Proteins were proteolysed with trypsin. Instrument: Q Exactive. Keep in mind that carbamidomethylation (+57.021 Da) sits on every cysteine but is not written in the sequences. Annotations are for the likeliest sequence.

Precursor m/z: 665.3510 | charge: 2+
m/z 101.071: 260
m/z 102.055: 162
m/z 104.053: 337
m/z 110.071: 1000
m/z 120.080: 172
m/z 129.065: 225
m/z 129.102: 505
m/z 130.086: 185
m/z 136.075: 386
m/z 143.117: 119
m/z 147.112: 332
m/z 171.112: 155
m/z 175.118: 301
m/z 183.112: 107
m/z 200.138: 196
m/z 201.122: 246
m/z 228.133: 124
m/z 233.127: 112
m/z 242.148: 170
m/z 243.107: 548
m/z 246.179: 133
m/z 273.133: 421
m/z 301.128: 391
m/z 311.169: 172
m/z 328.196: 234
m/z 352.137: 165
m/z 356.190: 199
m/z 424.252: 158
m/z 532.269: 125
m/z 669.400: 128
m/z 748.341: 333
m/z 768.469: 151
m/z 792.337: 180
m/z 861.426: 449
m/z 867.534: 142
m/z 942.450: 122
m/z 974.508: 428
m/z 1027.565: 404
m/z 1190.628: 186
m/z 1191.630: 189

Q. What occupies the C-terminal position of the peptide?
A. The residue is lysine (K).

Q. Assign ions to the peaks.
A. y1 +K 147.112 | y2 +V 246.179 | y5 +NGD 532.269 | y7 +TD 748.341 | y8 +L 861.426 | y9 +L 974.508 | b2 +GA 129.065 | b3 +N 243.107 | b4 +I 356.190 | y1-H2O 129.102 | y1-NH3 130.086 | a2 101.071 | a4 328.196

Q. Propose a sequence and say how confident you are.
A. GANILLTDNGDVK
Confidence: 0.99
Lower-ranked matches: none in contention

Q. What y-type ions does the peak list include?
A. y1, y2, y5, y7, y8 and y9.

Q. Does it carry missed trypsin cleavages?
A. Zero.

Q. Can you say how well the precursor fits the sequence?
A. The expected m/z is 665.3541, making the error -4.6 ppm.

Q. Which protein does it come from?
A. Mitogen-activated protein kinase kinase kinase kinase (MAP4K5, A0A671X3R1), residues 143 to 155.